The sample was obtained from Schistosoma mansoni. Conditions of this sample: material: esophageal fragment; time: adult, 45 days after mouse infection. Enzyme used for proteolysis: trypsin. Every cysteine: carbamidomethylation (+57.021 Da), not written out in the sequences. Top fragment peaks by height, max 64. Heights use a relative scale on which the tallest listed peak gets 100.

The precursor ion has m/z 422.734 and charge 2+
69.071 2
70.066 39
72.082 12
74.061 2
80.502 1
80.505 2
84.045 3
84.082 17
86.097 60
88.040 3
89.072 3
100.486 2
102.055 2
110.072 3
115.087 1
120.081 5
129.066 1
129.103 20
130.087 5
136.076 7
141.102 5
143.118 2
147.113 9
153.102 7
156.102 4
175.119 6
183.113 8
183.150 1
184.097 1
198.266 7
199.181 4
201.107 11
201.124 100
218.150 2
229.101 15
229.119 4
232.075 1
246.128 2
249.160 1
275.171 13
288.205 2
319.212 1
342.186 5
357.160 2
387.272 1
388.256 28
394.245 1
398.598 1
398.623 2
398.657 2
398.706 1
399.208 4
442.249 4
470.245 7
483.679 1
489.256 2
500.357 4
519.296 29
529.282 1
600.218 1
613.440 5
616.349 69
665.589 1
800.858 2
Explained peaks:
  147.113 y1+ +K
  218.150 y2+ +A
  275.171 y3+ +G
  388.256 y4+ +L
  519.296 y5+ +M
  616.349 y6+ +P
  229.119 b2+ +DL
  129.103 y1-H2O+
  130.087 y1-NH3+
  88.040 a1+
  201.124 a2+
  129.066 int GA
  201.107 int PM-CO
  229.101 int PM
  342.186 int LPM
  399.208 int PMLG
  470.245 int PMLGA
  70.066 immonium P
  84.082 immonium K-NH3
  86.097 immonium L/I
Interpretation: DLPMLGAK
Estimated confidence: 99%
Calculated mass: 843.4524 Da
Intensity explained: 77%
Bonds covered: 6 of 7
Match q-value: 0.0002
Neutral mass: 843.453 Da
Residues the ladder does not order: D1-L2